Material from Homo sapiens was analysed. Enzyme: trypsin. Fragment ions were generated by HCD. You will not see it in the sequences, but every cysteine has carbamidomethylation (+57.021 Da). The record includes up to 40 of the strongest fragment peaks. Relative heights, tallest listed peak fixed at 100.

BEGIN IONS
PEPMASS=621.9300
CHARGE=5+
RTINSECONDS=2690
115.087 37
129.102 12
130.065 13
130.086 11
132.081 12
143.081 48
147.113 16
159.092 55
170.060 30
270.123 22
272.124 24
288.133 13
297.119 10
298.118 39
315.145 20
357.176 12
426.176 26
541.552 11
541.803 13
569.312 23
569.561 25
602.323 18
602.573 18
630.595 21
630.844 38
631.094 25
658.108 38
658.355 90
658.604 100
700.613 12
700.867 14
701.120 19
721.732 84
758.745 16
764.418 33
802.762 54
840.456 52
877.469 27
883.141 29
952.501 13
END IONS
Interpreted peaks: 115.087 -> a2, 129.102 -> y1-H2O, 130.086 -> y1-NH3, 143.081 -> b2, 147.113 -> y1, 159.092 -> imm W, 272.124 -> b3, 357.176 -> internal QLD, 721.732 -> y19+++, 764.418 -> y20+++, 802.762 -> y21+++, 840.456 -> y22+++, 883.141 -> y23+++
Rank 1: AAEWQLDQPSWSGRLRITAKGQMAYIK selected as M+1
Confidence: 90%
Modified residues: none; Calculated monoisotopic mass: 3103.6026 Da; Residues the ladder does not order: P9-I26